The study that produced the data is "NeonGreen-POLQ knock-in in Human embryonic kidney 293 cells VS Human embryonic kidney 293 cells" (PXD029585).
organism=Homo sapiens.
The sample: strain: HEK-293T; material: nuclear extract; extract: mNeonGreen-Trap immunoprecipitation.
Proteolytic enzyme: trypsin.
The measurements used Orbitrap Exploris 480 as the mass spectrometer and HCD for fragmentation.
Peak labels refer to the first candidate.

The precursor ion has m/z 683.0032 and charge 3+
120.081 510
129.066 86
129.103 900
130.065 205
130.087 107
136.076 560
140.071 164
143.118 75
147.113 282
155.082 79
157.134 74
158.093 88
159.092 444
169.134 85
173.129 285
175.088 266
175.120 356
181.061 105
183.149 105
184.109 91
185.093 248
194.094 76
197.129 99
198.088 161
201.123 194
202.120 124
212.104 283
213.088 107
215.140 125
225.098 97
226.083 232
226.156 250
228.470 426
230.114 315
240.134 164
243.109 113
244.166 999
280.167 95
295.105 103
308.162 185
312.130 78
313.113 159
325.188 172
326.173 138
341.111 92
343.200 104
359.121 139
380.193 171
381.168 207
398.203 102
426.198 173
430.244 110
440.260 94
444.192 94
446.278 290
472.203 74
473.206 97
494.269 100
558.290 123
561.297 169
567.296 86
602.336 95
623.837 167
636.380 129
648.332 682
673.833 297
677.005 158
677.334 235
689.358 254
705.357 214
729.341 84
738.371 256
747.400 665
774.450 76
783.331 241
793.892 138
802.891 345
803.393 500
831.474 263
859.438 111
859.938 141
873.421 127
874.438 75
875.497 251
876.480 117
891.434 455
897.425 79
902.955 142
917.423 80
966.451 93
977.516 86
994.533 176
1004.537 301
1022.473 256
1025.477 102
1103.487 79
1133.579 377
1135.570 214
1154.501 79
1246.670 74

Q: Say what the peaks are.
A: {"y1 +R": 175.12, "y4 +LAS": 446.28, "y5 +D": 561.30, "y6 +S": 648.33, "y7 +V": 747.40, "y8 +K": 875.50, "y9 +E": 1004.54, "y10 +E": 1133.58, "y10++": 567.30, "y11 +I": 1246.67, "y11++": 623.84, "y13++ +ND": 738.37, "y14++ +E": 802.89, "y15++ +I": 859.44, "y16++ +S": 902.96, "b2 +QN": 243.11, "y1-NH3": 158.09, "y10-H2O++": 558.29, "y14-H2O++": 793.89, "b2-H2O": 225.10, "b2-NH3": 226.08, "b3-H2O": 312.13, "b3-NH3": 313.11, "b4-NH3": 426.20, "b7-H2O": 783.33, "b10-H2O": 1154.50, "precursor-H2O+++": 677.01, "precursor-NH3+++": 677.33, "internal END-H2O": 341.11, "internal END": 359.12, "internal IEND": 472.20, "y14++ isotope": 803.39, "y15++ isotope": 859.94}

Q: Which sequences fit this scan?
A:
1. QNSIENDIEEKVSDLASR - 0.99

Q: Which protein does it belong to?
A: Nucleosome-remodeling factor subunit BPTF (BPTF, Q12830), residues 1308 to 1325.

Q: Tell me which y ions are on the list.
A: y1, y4, y5, y6, y7, y8, y9, y10, y11, y13, y14, y15 and y16.

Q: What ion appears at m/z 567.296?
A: The peak at m/z 567.296 is assigned to y10++, which represents the last 10 residues (EEKVSDLASR), charge 2+.